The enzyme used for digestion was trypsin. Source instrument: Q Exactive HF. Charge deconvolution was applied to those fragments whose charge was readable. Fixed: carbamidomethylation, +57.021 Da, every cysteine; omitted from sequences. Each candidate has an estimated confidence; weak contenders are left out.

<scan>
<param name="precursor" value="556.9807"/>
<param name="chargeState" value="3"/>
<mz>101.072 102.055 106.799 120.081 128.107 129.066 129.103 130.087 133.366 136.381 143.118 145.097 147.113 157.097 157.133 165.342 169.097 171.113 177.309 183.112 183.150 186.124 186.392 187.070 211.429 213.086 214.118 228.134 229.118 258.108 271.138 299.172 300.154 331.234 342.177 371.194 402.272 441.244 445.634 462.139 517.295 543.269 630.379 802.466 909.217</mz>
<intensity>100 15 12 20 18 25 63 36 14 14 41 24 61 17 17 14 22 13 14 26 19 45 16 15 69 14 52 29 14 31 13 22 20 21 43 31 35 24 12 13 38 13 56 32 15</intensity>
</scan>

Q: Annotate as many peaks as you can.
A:
y1 147.113
y3 331.234
y4 402.272
y5 517.295
y6 630.379
y8 802.466
b2 129.066
b3 228.134
b4 342.177
b5 441.244
y1-18 129.103
y1-17 130.087
a2 101.072
DAA internal 258.108
GVN internal 271.138
QGL internal 299.172
ALD internal 300.154
ALDA internal 371.194

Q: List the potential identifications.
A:
1) AGVNVQGLQTALDAAIK | confident, 99%